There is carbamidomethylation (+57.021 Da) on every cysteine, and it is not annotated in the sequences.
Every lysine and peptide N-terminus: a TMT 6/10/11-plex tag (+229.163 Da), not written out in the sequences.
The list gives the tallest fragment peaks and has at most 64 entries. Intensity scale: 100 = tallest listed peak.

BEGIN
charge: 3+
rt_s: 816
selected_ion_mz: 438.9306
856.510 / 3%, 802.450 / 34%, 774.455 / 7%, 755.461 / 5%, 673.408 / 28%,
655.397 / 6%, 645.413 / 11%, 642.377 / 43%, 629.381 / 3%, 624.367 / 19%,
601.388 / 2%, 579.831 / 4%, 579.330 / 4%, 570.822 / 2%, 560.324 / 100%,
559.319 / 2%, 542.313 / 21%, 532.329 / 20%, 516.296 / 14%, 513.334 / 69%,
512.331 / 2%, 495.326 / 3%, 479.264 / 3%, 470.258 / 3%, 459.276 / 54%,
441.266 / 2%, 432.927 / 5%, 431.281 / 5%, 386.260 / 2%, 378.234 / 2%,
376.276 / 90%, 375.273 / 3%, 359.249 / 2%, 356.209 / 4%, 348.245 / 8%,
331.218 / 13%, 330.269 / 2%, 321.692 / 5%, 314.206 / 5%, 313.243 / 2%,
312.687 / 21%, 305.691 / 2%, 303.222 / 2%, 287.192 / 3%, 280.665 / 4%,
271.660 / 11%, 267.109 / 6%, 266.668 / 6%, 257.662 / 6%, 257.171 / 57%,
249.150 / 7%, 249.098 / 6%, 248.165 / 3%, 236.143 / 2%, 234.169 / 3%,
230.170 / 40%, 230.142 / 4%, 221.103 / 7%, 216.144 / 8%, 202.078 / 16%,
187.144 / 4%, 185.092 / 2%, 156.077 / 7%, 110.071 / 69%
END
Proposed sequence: TQTIEHK
Conf.: almost certain, 99%
Alternatives: -
Formula: C52[13C]8H101N13[15N]2O17
Mass error: -0.7 ppm
Share of listed intensity explained: 83%
Cleavages seen: 6 of 6
Annotation: y(1) = 376.276, y(2) = 513.334, y(2)++ = 257.171, y(3) = 642.377, y(3)++ = 321.692, y(4) = 755.461, y(4)++ = 378.234, y(5) = 856.510, b(1) = 331.218, b(2) = 459.276, b(3) = 560.324, b(4) = 673.408, b(5) = 802.450, b(6)++ = 470.258, y(1)-NH3 = 359.249, y(2)-H2O = 495.326, y(3)-H2O = 624.367, y(3)-H2O++ = 312.687, b(2)-H2O = 441.266, b(3)-H2O = 542.313, b(4)-H2O = 655.397, a(1) = 303.222, a(2) = 431.281, a(3) = 532.329, a(4) = 645.413, a(5) = 774.455, prec-H2O+++ = 432.927, int(EH-H2O) = 249.098, int(EH) = 267.109, immonium H = 110.071, tag ion = 230.170

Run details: Sample origin: Chryseobacterium sp. P567. Experimental condition: strain: WX1; material: cells; time: 24 h; medium: doxycycline degradation medium. Protein digestion was performed with trypsin. Acquisition details: instrument Orbitrap Exploris 480, fragmentation HCD.